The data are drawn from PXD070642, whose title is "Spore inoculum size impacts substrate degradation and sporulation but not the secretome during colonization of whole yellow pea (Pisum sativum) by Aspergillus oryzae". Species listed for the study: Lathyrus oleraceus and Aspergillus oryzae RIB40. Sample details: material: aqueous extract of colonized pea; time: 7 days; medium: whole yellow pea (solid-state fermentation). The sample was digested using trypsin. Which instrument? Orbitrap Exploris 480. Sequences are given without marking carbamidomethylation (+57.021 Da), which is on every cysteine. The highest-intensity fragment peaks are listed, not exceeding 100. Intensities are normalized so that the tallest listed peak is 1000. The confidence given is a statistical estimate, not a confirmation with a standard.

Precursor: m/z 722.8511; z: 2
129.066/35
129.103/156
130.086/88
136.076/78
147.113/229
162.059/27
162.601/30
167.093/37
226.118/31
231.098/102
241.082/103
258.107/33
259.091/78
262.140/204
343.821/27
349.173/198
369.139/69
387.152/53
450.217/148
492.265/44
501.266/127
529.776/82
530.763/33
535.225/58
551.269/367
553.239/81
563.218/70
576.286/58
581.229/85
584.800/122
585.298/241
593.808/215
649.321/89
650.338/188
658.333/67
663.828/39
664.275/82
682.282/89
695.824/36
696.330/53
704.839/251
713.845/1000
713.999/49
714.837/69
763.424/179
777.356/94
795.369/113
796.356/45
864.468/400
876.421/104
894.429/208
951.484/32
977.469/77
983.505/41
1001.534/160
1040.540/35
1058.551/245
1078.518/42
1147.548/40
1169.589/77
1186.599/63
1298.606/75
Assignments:
y1-H2O	129.10
y1-NH3	130.09
y1	147.11
a2	231.10
b2-H2O	241.08
internal EQ	258.11
b2	259.09
y2	262.14
y3	349.17
b3-H2O	369.14
b3	387.15
y4	450.22
y9-H2O++	492.27
y9++	501.27
y10++	529.78
y5	551.27
a5	553.24
b5-H2O	563.22
b5	581.23
y11-H2O++	584.80
y11-NH3++	585.30
y11++	593.81
y12-H2O++	649.32
y6	650.34
y12++	658.33
b6-H2O	664.28
b6	682.28
p-H2O++	713.85
y7	763.42
b7-H2O	777.36
b7	795.37
y8	864.47
b8-H2O	876.42
b8	894.43
b9-H2O	977.47
y9-H2O	983.51
y9	1001.53
y10-H2O	1040.54
y10	1058.55
b10-H2O	1078.52
y11-NH3	1169.59
y11	1186.60
b12	1298.61
Possible sequences:
1. EEQGHTLVTTSDK [firm]
Modifications: none
Elemental formula: C59H97N17O25
Mass error: +2.4 ppm
Share of listed intensity explained: 86%
Bonds covered: 12 of 12
Source protein: Formate dehydrogenase (AO090701000046, Q2U9F8)
Protein positions: 31-43
Measured neutral mass: 1443.688 Da
Peptide ends: one end was not made by the enzyme